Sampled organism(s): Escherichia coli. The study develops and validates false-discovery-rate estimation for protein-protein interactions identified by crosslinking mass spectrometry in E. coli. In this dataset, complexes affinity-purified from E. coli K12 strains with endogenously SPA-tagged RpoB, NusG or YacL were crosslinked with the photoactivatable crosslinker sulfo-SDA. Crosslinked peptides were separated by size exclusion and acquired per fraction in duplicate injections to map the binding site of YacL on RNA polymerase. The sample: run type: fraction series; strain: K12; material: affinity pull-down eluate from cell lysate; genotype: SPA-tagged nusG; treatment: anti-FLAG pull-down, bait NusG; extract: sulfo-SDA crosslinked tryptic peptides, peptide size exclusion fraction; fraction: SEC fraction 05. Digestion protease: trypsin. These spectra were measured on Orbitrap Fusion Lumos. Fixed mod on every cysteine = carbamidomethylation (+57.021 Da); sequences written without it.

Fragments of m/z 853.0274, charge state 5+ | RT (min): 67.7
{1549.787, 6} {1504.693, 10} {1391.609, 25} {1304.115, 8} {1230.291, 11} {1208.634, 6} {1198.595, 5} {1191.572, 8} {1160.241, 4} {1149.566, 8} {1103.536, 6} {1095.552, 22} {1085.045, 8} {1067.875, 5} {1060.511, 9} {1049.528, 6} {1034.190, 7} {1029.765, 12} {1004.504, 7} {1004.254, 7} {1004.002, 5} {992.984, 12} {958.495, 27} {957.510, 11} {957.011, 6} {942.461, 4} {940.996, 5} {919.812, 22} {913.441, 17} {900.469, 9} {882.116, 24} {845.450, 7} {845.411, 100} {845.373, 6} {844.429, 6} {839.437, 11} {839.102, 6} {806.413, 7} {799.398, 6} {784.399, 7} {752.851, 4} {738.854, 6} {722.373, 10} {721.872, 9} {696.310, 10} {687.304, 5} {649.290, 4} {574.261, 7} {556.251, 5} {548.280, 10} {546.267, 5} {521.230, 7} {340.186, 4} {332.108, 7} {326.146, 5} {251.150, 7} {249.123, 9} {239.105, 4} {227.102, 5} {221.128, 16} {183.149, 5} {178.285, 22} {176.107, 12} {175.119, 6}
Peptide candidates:
* FTTSHPIEFTDDIIEVYRDTPELVSFLHLPVQSGSDR 0.99
Mods: none; Chemical formula: C192H290N48O62; Precursor error: -0.2 ppm; Explained intensity: 69%; Bonds covered: 20 of 36; Protein match: tRNA-2-methylthio-N(6)-dimethylallyladenosine synthase (miaB, P0AEI3); Location: 236-272; Species: Escherichia coli; Measured neutral mass: 4260.101 Da
Explained peaks:
{1549.787, 6} [?] {1504.693, 10} [b13] {1391.609, 25} [b12] {1304.115, 8} [b22^2+] {1230.291, 11} [?] {1208.634, 6} [y11] {1198.595, 5} [?] {1191.572, 8} [?] {1160.241, 4} [?] {1149.566, 8} [?] {1103.536, 6} [?] {1095.552, 22} [y10] {1085.045, 8} [?] {1067.875, 5} [y28^3+] {1060.511, 9} [b9] {1049.528, 6} [?] {1034.190, 7} [y27^3+] {1029.765, 12} [?] {1004.504, 7} [?] {1004.254, 7} [?] {1004.002, 5} [?] {992.984, 12} [?] {958.495, 27} [y9] {957.510, 11} [y25^3+] {957.011, 6} [?] {942.461, 4} [?] {940.996, 5} [y17^2+] {919.812, 22} [y24^3+] {913.441, 17} [b8] {900.469, 9} [?] {882.116, 24} [y23^3+] {845.450, 7} [?] {845.411, 100} [y8] {845.373, 6} [?] {844.429, 6} [?] {839.437, 11} [y22^3+ isotope] {839.102, 6} [y22^3+] {806.413, 7} [?] {799.398, 6} [?] {784.399, 7} [b7] {752.851, 4} [b13^2+] {738.854, 6} [?] {722.373, 10} [y13^2+ isotope] {721.872, 9} [y13^2+] {696.310, 10} [b12^2+] {687.304, 5} [b12-18^2+] {649.290, 4} [y6] {574.261, 7} [b5] {556.251, 5} [b5-18] {548.280, 10} [y10^2+] {546.267, 5} [a5] {521.230, 7} [y5] {340.186, 4} [int. PIE] {332.108, 7} [int. TDD] {326.146, 5} [int. TSH] {251.150, 7} [int. LH] {249.123, 9} [b2] {239.105, 4} [?] {227.102, 5} [int. PE] {221.128, 16} [a2] {183.149, 5} [?] {178.285, 22} [?] {176.107, 12} [?] {175.119, 6} [y1]